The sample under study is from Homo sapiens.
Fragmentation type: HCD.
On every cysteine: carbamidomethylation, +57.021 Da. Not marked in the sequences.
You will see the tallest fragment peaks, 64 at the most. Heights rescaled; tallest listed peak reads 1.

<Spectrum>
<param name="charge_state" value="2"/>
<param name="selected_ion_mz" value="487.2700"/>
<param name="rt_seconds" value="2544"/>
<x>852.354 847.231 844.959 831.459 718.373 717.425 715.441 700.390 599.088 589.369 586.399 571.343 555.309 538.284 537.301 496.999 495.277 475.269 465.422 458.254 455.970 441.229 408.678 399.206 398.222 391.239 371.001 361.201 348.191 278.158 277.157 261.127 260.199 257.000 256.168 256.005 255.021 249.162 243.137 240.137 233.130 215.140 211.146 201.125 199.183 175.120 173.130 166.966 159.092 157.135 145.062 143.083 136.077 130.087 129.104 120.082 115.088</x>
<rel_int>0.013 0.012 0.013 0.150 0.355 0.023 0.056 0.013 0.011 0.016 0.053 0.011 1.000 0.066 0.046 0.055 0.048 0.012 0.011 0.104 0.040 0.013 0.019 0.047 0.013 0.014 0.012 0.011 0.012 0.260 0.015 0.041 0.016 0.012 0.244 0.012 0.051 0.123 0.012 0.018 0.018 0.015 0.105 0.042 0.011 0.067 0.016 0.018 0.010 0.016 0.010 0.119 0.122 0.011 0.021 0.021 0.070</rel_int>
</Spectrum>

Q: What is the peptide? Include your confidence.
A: AALYPPWR
Reliability: 99%

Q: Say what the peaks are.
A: 115.088: a2, 136.077: imm Y, 143.083: b2, 159.092: imm W, 175.120: y1, 233.130: int. YP-CO, 249.162: int. LY-CO, 256.168: b3, 261.127: int. YP, 277.157: int. LY, 278.158: y4++, 361.201: y2, 441.229: y3-NH3, 458.254: y3, 537.301: y4-H2O, 538.284: y4-NH3, 555.309: y4, 718.373: y5, 831.459: y6

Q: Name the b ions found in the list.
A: b2 and b3.